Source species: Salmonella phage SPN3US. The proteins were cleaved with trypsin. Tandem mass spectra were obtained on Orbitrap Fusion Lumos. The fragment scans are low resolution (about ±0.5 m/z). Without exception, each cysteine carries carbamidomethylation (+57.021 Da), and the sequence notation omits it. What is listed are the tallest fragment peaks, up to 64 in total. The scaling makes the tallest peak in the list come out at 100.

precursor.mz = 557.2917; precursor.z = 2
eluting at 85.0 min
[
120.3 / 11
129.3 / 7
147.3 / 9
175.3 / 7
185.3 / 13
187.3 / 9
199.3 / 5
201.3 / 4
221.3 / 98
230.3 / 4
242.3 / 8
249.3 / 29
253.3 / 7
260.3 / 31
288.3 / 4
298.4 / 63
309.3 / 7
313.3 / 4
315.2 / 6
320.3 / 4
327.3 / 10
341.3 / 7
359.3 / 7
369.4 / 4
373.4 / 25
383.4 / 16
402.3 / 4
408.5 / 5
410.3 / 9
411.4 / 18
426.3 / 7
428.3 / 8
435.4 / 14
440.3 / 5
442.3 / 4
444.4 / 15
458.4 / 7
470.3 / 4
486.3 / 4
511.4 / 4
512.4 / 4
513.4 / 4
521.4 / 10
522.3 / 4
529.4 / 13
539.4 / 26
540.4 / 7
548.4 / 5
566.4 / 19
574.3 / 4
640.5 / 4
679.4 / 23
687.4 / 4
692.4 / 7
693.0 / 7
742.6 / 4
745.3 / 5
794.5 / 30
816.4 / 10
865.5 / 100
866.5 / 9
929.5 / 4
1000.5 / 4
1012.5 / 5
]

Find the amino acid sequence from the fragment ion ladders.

Neutral precursor mass: 1112.569 Da, from m/z 557.2917 at charge 2+.

y fragments, read from the C-terminus, starting with one water and one proton (19.018):
y1 175.3: +156.3 = R
y2 288.3: +113.0 = L/I
y3 435.4: +147.1 = F
y4 566.4: +131.0 = M
y6 794.5: +228.1 = a gap consistent with D + L/I, or E + V, or M + P, or N + N
y7 865.5: +71.0 = A
y8 1012.5: +147.0 = F
MH+ exceeds the last y ion by 101.1, corresponding to T

In the b series, reading runs from the N-terminus and begins at a proton (1.007):
b2 249.3: +248.3 = a gap consistent with F + T, or M(+15.99) + T
b3 320.3: +71.0 = A

Together the steps give TFA(228.1 Da)MFLR, with each open stretch written as its mass. L stands for leucine or isoleucine, which have the same mass.

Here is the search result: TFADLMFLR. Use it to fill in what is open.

228.1 = DL (calculated 228.111)
Total: 1112.569 Da calculated, 1112.569 Da from the precursor.

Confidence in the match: 99%
Annotated peaks:
F immonium: 120.3
y1: 175.3
a2: 221.3
b2: 249.3
y2: 288.3
b3: 320.3
y3: 435.4
y4: 566.4
y5 or b6: 679.4
y6: 794.5
y7: 865.5
y7 iso1: 866.5
y8: 1012.5